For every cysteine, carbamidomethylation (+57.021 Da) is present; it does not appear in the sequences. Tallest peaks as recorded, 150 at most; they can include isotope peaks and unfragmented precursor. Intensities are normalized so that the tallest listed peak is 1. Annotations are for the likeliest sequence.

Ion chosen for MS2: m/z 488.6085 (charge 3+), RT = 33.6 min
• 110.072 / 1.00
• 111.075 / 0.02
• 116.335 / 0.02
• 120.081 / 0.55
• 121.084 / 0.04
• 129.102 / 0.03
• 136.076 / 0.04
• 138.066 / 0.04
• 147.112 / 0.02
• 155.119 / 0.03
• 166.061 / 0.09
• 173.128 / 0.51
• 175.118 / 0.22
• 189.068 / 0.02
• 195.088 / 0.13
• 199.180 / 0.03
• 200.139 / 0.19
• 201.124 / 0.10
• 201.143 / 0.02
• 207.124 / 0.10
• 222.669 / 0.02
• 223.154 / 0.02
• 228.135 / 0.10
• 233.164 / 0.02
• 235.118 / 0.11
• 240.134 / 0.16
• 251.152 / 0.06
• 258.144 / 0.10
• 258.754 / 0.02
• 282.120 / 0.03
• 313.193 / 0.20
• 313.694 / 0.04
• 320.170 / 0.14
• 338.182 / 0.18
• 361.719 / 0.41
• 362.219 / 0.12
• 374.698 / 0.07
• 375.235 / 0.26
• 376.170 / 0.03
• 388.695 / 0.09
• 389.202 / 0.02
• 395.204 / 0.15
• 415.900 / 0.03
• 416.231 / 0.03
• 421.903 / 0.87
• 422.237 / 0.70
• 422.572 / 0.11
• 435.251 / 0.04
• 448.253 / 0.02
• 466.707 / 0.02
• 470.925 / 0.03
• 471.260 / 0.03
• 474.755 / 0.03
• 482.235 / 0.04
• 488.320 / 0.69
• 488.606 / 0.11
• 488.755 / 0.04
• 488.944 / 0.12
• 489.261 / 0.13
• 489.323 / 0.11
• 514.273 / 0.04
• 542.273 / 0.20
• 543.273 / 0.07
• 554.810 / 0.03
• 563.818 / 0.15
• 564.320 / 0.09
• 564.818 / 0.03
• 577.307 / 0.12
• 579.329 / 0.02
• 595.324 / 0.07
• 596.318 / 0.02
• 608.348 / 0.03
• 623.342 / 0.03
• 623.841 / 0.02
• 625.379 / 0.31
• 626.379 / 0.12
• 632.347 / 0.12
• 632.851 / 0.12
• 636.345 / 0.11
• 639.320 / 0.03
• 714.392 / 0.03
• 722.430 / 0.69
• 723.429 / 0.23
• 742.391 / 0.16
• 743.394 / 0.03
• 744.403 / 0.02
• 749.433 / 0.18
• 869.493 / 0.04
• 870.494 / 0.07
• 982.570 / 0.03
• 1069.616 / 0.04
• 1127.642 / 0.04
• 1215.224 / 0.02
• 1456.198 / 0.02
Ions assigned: [(175.12, "y1"), (375.24, "y3"), (625.38, "y5"), (313.19, "y5 2+"), (722.43, "y6"), (361.72, "y6 2+"), (869.49, "y7"), (435.25, "y7 2+"), (982.57, "y8"), (1069.62, "y9"), (563.82, "y10 2+"), (632.35, "y11 2+"), (421.90, "y11 3+"), (201.12, "b2"), (338.18, "b3"), (395.20, "b4"), (482.24, "b5"), (595.32, "b6"), (742.39, "b7"), (608.35, "y5-NH3"), (554.81, "y10-H2O 2+"), (623.34, "y11-H2O 2+"), (320.17, "b3-H2O"), (577.31, "b6-H2O"), (636.35, "b12-H2O 2+"), (173.13, "a2"), (714.39, "a7"), (488.61, "precursor 3+"), (195.09, "int. HG"), (207.12, "int. PH-CO"), (223.15, "int. LH-CO"), (235.12, "int. PH"), (240.13, "int. GSL-H2O"), (251.15, "int. LH"), (258.14, "int. GSL"), (282.12, "int. HGS"), (110.07, "immonium H"), (120.08, "immonium F"), (111.08, "immonium H iso1"), (121.08, "immonium F iso1"), (313.69, "y5 2+ iso1"), (362.22, "y6 2+ iso1"), (422.24, "y11 3+ iso1"), (422.57, "y11 3+ iso2"), (488.94, "precursor 3+ iso1"), (564.32, "y10 2+ iso1"), (564.82, "y10 2+ iso2"), (623.84, "y11-H2O 2+ iso1"), (626.38, "y5 iso1"), (632.85, "y11 2+ iso1"), (723.43, "y6 iso1"), (743.39, "b7 iso1"), (744.40, "b7 iso2")]
Peptide candidates: {"SLHGSLFPHLSLR": 0.99}
PTMs: none
Molecular formula: C67H106N20O17
Calculated monoisotopic mass: 1462.8045 Da
Mass error: -0.6 ppm
Bond coverage: 9 of 12
From protein: Aladin (AAAS, Q9NRG9)
Species: Homo sapiens
Observed mass: 1462.804 Da
Residues the ladder does not order: S1-L2, H9-L10, S11-L12

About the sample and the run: Origin (species): Homo sapiens. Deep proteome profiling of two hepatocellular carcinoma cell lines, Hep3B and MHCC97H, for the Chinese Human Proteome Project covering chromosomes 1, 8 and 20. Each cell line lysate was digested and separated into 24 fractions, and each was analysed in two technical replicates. Fragmented using HCD.